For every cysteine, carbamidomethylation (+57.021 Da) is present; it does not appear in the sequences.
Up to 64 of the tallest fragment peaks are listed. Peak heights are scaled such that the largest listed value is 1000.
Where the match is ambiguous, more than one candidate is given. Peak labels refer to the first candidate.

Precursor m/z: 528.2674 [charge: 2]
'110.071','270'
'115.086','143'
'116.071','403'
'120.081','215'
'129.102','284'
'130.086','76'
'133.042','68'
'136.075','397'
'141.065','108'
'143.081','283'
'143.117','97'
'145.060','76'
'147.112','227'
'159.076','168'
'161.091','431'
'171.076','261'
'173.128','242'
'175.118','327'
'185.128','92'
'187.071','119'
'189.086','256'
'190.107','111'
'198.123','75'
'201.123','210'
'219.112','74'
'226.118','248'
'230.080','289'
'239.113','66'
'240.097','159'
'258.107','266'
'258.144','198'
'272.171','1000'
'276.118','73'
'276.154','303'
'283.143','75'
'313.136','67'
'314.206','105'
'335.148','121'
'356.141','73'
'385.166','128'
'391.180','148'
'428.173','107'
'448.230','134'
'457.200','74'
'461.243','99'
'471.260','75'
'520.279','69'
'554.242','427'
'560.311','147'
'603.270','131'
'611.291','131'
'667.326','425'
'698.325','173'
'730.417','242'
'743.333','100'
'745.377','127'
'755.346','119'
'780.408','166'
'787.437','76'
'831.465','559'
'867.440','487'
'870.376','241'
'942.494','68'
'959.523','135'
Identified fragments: 147.112 -> y(1) | 276.154 -> y(2) | 391.180 -> y(3) | 554.242 -> y(4) | 667.326 -> y(5) | 780.408 -> y(6) | 867.440 -> y(7) | 189.086 -> b(2) | 276.118 -> b(3) | 129.102 -> y(1)-H2O | 130.086 -> y(1)-NH3 | 258.144 -> y(2)-H2O | 171.076 -> b(2)-H2O | 258.107 -> b(3)-H2O | 161.091 -> a(2) | 314.206 -> int(SLL) | 136.075 -> Y immonium
Matches: {"STSLLYDEK": "secure, 99%"}
Error: +1.9 ppm
Share of listed intensity explained: 36%
Backbone bonds with an ion: 7 of 8
Measured neutral mass: 1054.520 Da
Order taken from the database: S1-T2

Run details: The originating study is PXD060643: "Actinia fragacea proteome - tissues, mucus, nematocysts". Source species: Actinia fragacea. The protein sample was treated with trypsin for digestion. Instrument of acquisition: Q Exactive HF.